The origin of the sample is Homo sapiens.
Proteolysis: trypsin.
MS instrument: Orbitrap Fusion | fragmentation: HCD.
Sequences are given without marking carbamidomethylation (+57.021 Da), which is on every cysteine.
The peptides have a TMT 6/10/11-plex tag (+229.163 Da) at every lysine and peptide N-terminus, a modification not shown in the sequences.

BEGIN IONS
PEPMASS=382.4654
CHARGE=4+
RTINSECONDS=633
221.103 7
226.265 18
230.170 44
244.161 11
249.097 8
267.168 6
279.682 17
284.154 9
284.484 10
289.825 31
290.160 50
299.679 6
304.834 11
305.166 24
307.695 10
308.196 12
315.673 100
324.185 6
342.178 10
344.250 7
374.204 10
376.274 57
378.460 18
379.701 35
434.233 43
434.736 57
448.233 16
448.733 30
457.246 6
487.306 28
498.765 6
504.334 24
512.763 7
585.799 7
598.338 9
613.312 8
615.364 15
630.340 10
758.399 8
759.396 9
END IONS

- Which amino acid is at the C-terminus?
  Lysine, symbol K.

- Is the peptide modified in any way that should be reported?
  No modification to report.

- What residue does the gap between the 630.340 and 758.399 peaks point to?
  Observed 128.059, residue mass 128.059, matched to glutamine (Q).

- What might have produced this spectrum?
  REDQHQQK (0.99)

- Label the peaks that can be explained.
  230.170 intact tag
315.673 b3^2+
376.274 y1
379.701 b4^2+
448.233 b5^2+
487.306 y2-NH3
504.334 y2
613.312 b3-NH3
615.364 y3-NH3
630.340 b3
758.399 b4